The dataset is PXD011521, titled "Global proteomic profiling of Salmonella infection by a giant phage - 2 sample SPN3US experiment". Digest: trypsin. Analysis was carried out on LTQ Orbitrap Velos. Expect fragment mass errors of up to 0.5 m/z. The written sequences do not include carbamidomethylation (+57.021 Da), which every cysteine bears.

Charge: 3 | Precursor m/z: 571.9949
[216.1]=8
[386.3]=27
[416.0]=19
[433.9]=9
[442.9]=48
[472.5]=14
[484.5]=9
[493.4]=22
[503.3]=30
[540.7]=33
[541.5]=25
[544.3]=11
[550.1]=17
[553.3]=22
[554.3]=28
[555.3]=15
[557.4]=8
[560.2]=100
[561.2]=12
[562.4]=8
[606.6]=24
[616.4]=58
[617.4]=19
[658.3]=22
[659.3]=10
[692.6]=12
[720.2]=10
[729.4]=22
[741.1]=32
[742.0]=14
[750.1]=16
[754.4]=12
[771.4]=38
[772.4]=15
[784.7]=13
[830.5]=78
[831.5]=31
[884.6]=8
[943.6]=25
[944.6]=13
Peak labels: y4 503.3, y5 +L 616.4, y6 +L 729.4, y7 +T 830.5, y7^2 416.0, y8 +L 943.6, y8^2 472.5, y13^2 750.1, b2 +SQ 216.1, b5 +TLN 544.3, b6 +N 658.3, b7 +L 771.4, b7^2 386.3, b8 +L 884.6, b8^2 442.9, b9^2 +T 493.4, b10^2 +L 550.1, b11^2 +L 606.6, b13^2 +NL 720.2, b14^2 +E 784.7, y13-H2O^2 741.1, b7-NH3 754.4, b8-H2O^2 433.9, b9-H2O^2 484.5, b10-H2O^2 540.7, y5 iso1 617.4, b6 iso1 659.3, b7 iso1 772.4, y7 iso1 831.5, y8 iso1 944.6
Best match: SQTLNNLLTLLNLEK (99%)
Theoretical neutral mass: 1712.9672 Da; Precursor mass error: -2.6 ppm; Explained intensity: 74%; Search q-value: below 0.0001; Neutral mass: 1712.963 Da; Order taken from the database: S1-Q2, T3-N5, N12-L13